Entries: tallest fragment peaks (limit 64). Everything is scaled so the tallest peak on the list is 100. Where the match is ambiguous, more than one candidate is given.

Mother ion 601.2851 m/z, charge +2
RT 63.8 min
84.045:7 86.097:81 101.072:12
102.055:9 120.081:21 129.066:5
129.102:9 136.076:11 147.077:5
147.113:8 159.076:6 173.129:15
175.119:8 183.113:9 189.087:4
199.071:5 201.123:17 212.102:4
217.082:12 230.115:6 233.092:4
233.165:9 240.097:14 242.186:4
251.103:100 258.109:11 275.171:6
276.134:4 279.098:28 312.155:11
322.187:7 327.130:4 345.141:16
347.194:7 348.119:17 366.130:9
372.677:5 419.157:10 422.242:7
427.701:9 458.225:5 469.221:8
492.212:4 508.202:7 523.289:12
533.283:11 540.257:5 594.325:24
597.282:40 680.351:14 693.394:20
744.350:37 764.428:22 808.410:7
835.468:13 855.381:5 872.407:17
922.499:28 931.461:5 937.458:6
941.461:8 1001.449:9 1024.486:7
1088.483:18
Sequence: ISEQFGAM[Oxidation]FR (prob. 90%)
Elemental formula: C53H80N14O16S
Error: -3.4 ppm
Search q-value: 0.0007
Neutral mass: 1200.556 Da
Identified fragments:
84.045:7[immonium E-H2O] 86.097:81[immonium L/I] 101.072:12[immonium Q]
102.055:9[immonium E] 120.081:21[immonium F] 129.066:5[?]
129.102:9[?] 136.076:11[?] 147.077:5[?]
147.113:8[?] 159.076:6[?] 173.129:15[a2]
175.119:8[y1] 183.113:9[b2-H2O] 189.087:4[?]
199.071:5[?] 201.123:17[b2] 212.102:4[?]
217.082:12[?] 230.115:6[?] 233.092:4[?]
233.165:9[?] 240.097:14[?] 242.186:4[?]
251.103:100[?] 258.109:11[?] 275.171:6[?]
276.134:4[internal FGA] 279.098:28[?] 312.155:11[b3-H2O]
322.187:7[y2] 327.130:4[internal SEQ-H2O] 345.141:16[internal SEQ]
347.194:7[?] 348.119:17[?] 366.130:9[?]
372.677:5[y6(2+)] 419.157:10[?] 422.242:7[?]
427.701:9[?] 458.225:5[b4] 469.221:8[y3]
492.212:4[internal SEQF] 508.202:7[?] 523.289:12[?]
533.283:11[y5-CH4SO] 540.257:5[y4] 594.325:24[?]
597.282:40[y5] 680.351:14[y6-CH4SO] 693.394:20[?]
744.350:37[y6] 764.428:22[?] 808.410:7[y7-CH4SO]
835.468:13[?] 855.381:5[y7-NH3] 872.407:17[y7]
922.499:28[?] 931.461:5[?] 937.458:6[y8-CH4SO]
941.461:8[?] 1001.449:9[y8] 1024.486:7[y9-CH4SO]
1088.483:18[y9]

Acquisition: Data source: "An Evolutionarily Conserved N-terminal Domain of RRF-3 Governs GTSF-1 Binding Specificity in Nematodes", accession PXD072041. Species listed for the study: Caenorhabditis briggsae and Pristionchus pacificus. Sample conditions: material: whole animals (gravid adults); genotype: wild type; treatment: IgG control (rabbit IgG); time: adult; extract: immunoprecipitation. Proteolysis: trypsin. Instrument: Q Exactive Plus, HCD.